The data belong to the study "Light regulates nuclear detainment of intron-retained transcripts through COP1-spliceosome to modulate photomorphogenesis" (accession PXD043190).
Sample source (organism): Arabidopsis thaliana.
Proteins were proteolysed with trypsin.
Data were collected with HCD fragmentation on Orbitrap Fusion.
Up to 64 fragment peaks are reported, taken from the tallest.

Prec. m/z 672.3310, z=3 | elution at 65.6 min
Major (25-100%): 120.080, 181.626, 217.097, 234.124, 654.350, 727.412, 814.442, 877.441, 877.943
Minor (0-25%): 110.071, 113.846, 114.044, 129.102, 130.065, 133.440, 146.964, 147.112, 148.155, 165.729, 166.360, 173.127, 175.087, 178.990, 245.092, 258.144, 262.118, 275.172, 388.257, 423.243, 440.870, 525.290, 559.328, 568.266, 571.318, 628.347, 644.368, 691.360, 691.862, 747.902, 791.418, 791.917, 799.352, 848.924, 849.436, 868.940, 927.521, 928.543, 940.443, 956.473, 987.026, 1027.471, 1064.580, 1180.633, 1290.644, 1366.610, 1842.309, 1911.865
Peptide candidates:
- NFGDSITTDHISPAGNIQK: 99%
Formula: C86H135N25O31
Backbone bonds with an ion: 13 of 18
Fragment annotation:
  147.11 y1
  275.17 y2
  388.26 y3
  559.33 y5
  727.41 y7
  814.44 y8
  927.52 y9
  1064.58 y10
  691.36 y13^2
  747.90 y14^2
  791.42 y15^2
  848.92 y16^2
  877.44 y17^2
  262.12 b2
  129.10 y1-H2O
  258.14 y2-NH3
  868.94 y17-NH3^2
  245.09 b2-NH3
  234.12 a2
  110.07 Imm-H
  120.08 Imm-F
  691.86 y13^2 isotope
  791.92 y15^2 isotope
  877.94 y17^2 isotope